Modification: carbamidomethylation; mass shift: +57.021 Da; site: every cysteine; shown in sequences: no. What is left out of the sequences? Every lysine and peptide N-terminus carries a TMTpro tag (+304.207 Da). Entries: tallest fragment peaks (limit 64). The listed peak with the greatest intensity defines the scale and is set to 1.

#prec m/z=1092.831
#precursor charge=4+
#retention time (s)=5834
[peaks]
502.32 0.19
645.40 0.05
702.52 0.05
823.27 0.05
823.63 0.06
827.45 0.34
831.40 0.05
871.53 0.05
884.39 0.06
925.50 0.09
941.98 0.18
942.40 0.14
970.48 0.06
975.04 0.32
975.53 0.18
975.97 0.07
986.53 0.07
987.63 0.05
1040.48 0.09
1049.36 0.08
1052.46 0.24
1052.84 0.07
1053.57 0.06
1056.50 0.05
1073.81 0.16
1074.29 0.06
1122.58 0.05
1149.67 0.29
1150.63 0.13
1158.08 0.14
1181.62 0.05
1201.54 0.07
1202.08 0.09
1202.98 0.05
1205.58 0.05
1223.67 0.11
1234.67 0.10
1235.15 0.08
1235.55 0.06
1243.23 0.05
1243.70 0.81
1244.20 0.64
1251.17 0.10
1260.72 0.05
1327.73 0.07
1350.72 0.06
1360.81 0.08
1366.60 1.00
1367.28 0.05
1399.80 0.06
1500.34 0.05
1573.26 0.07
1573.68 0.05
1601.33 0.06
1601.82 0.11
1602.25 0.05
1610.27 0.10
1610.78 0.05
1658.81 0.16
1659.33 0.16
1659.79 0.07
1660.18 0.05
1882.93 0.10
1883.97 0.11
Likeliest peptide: GALVLLDYPDEEFTVSKPAGSSLFGNPQPSASNVPR
Confidence in the match: probable, 90%
Modifications: only the fixed ones; Molecular formula: C184[13C]14H309N45[15N]4O61; Calculated mass: 4367.2935 Da; Intensity explained: 43%; Bonds covered: 13 of 35; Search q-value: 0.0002; Protein: Peptidase M6-like domain-containing protein (KY5_8028c, A0A291QND1); Residues: 101-136; Residues whose order the peaks leave open: G1-V4, P9-T14, P18-A19, G20-S21, S22-F24, G25-N26, P27-Q28, P29-R36
Annotated peaks: 827.45 y8; 1052.46 y10; 1223.67 y12; 1882.93 y19; 941.98 y19++; 1158.08 y20++; 1202.08 y21++; 1251.17 y22++; 1610.27 y28++; 645.40 b4; 871.53 b6; 986.53 b7; 1149.67 b8; 1243.70 b17++; 1327.73 b19++; 1399.80 b21++; 1573.26 b24++; 1658.81 b26++; 1205.58 y12-H2O; 1234.67 b17-H2O++; 1601.82 b25++ or b12-H2O; 987.63 b7 isotope; 1150.63 b8 isotope; 1883.97 y19 isotope

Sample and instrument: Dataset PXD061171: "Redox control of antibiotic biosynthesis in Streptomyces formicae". The analysed material came from Streptomyces formicae. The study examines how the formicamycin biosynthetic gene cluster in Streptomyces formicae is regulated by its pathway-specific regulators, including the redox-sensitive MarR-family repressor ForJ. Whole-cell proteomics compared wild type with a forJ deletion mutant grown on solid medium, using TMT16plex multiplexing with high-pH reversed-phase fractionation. Sample conditions: material: whole-cell biomass; medium: SFM agar; time: 5 days growth. Proteolytic enzyme: trypsin. The instrument was Orbitrap Eclipse, and the fragmentation method was CID. Fragment masses are of low resolution, good to about 0.5 m/z.